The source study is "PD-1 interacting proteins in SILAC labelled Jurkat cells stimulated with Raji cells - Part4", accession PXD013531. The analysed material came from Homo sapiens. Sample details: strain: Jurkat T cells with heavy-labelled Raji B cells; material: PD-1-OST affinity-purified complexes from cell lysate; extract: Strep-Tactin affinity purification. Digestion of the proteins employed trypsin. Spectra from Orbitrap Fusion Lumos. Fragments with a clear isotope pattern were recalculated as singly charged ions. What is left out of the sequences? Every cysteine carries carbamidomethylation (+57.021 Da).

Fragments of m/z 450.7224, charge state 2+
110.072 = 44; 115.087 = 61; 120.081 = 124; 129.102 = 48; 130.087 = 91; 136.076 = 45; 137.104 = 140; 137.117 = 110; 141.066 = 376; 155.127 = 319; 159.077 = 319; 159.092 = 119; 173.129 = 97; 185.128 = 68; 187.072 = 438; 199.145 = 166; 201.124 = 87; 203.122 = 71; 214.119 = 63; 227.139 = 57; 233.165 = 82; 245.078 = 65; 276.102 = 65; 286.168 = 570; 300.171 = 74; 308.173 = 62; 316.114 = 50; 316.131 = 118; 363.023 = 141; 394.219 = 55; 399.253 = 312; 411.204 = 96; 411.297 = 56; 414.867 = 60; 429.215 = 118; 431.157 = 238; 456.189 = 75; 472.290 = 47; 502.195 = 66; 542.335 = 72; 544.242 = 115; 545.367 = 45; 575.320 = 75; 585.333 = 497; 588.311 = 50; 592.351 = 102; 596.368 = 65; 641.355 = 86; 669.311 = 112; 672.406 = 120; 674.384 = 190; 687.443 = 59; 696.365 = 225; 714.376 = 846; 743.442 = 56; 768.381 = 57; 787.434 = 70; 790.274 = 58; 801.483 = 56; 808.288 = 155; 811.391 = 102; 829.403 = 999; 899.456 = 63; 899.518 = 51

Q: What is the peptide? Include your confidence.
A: ADEWLMK(+8.01)
Probability: 0.99

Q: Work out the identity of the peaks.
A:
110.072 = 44 ?; 115.087 = 61 ?; 120.081 = 124 ?; 129.102 = 48 ?; 130.087 = 91 ?; 136.076 = 45 ?; 137.104 = 140 ?; 137.117 = 110 y1-H2O; 141.066 = 376 ?; 155.127 = 319 y1; 159.077 = 319 a2; 159.092 = 119 W immonium; 173.129 = 97 ?; 185.128 = 68 ?; 187.072 = 438 b2; 199.145 = 166 ?; 201.124 = 87 ?; 203.122 = 71 ?; 214.119 = 63 ?; 227.139 = 57 ?; 233.165 = 82 ?; 245.078 = 65 internal DE; 276.102 = 65 ?; 286.168 = 570 y2; 300.171 = 74 internal WL; 308.173 = 62 ?; 316.114 = 50 b3; 316.131 = 118 internal EW; 363.023 = 141 ?; 394.219 = 55 ?; 399.253 = 312 y3; 411.204 = 96 internal EWL-H2O; 411.297 = 56 ?; 414.867 = 60 ?; 429.215 = 118 internal EWL; 431.157 = 238 internal DEW; 456.189 = 75 ?; 472.290 = 47 ?; 502.195 = 66 b4; 542.335 = 72 ?; 544.242 = 115 internal DEWL; 545.367 = 45 ?; 575.320 = 75 ?; 585.333 = 497 y4; 588.311 = 50 ?; 592.351 = 102 ?; 596.368 = 65 ?; 641.355 = 86 ?; 669.311 = 112 ?; 672.406 = 120 ?; 674.384 = 190 ?; 687.443 = 59 ?; 696.365 = 225 y5-H2O; 714.376 = 846 y5; 743.442 = 56 ?; 768.381 = 57 ?; 787.434 = 70 ?; 790.274 = 58 ?; 801.483 = 56 ?; 808.288 = 155 ?; 811.391 = 102 y6-H2O; 829.403 = 999 y6; 899.456 = 63 ?; 899.518 = 51 ?